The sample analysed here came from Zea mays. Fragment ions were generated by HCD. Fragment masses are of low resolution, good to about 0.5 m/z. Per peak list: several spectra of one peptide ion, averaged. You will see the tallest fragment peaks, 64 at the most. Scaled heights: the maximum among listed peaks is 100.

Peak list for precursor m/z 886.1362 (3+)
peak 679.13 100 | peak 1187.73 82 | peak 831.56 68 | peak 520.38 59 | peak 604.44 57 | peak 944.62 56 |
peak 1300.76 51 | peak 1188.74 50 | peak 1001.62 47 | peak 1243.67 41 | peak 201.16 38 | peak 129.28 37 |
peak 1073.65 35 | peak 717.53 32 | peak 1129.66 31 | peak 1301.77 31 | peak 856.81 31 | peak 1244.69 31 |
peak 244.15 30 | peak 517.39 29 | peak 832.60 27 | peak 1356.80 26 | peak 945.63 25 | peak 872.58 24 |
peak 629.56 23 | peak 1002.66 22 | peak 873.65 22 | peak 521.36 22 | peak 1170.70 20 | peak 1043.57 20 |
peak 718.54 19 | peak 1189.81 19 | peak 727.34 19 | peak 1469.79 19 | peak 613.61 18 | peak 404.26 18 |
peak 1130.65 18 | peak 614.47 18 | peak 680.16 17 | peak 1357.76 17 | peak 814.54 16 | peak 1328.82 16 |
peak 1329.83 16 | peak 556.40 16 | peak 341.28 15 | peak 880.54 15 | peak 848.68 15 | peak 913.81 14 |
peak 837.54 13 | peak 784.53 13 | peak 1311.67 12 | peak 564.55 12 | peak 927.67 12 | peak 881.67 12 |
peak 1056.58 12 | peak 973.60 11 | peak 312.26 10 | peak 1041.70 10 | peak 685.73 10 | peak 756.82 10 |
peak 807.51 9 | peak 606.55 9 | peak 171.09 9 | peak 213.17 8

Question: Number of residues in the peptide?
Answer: Length: 23 residues.

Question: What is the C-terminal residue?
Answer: K, lysine.

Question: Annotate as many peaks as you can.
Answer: 404.26 is y3 +QEK, 517.39 is y4 +L, 604.44 is y5 +S, 717.53 is y6 +L, 831.56 is y7 +N, 944.62 is y8 +I, 1073.65 is y9 +E, 1187.73 is y10 +N, 1300.76 is y11 +L, 201.16 is b2 +VT, 520.38 is b4 +YR, 872.58 is b8, 1001.62 is b9 +E, 1129.66 is b10 +Q, 1243.67 is b11 +N, 1356.80 is b12 +L, 679.13 is b12++, 1469.79 is b13 +L, 856.81 is b15++ +NE, 913.81 is b16++ +I, 129.28 is y1-H2O, 814.54 is y7-NH3, 927.67 is y8-NH3, 1056.58 is y9-NH3, 1170.70 is y10-NH3, 613.61 is b11-H2O++, 973.60 is a9, 880.54 is precursor-H2O+++, 521.36 is b4 M+1, 718.54 is y6 M+1, 832.60 is y7 M+1, 945.63 is y8 M+1, 1002.66 is b9 M+1, 1130.65 is b10 M+1, 1188.74 is y10 M+1, 1244.69 is b11 M+1, 1301.77 is y11 M+1, 1357.76 is b12 M+1

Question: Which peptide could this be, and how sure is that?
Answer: {"VTYRPPGTEQNLLNEINLSLQEK": "99%"}

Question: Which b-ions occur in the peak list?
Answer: b2, b4, b8, b9, b10, b11, b12, b13, b15 and b16.

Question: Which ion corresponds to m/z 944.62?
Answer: m/z 944.62: y8, the last 8 residues (INLSLQEK), charge 1+.

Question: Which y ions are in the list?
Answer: y3, y4, y5, y6, y7, y8, y9, y10 and y11.